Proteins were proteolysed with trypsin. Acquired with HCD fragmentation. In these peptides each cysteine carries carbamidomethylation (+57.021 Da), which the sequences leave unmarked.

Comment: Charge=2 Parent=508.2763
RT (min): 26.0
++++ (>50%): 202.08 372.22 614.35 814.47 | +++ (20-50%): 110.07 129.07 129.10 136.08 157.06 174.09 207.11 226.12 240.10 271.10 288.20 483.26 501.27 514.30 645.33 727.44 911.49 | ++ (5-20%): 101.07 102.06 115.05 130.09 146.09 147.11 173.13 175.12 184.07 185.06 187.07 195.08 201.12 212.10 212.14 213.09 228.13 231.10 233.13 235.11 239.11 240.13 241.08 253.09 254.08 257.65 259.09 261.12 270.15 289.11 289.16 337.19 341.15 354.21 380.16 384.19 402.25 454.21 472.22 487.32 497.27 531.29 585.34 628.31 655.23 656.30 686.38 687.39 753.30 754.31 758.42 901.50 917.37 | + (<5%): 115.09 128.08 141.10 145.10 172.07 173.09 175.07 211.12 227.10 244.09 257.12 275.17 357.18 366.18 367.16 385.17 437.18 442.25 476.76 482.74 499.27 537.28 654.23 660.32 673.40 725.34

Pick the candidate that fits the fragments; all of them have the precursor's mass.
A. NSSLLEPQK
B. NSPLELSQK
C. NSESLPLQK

Answer: A
Counting the matched b and y ions gives 10 for A, 5 for B and 6 for C.

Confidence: 0.99
Peak labels: y1 +K = 147.11, y2 +Q = 275.17, y3 +P = 372.22, y4 +E = 501.27, y5 +L = 614.35, y6 +L = 727.44, y7 +S = 814.47, y8 +S = 901.50, b2 +NS = 202.08, b3 +S = 289.11, y1-H2O = 129.10, y1-NH3 = 130.09, y3-H2O = 354.21, y4-H2O = 483.26, y8-H2O++ = 442.25, b2-H2O = 184.07, b2-NH3 = 185.06, b3-H2O = 271.10, b4-H2O = 384.19, b4-NH3 = 385.17, b5-H2O = 497.27, a2 = 174.09, parent-H2O++ = 499.27, imm. Q = 101.07, imm. E = 102.06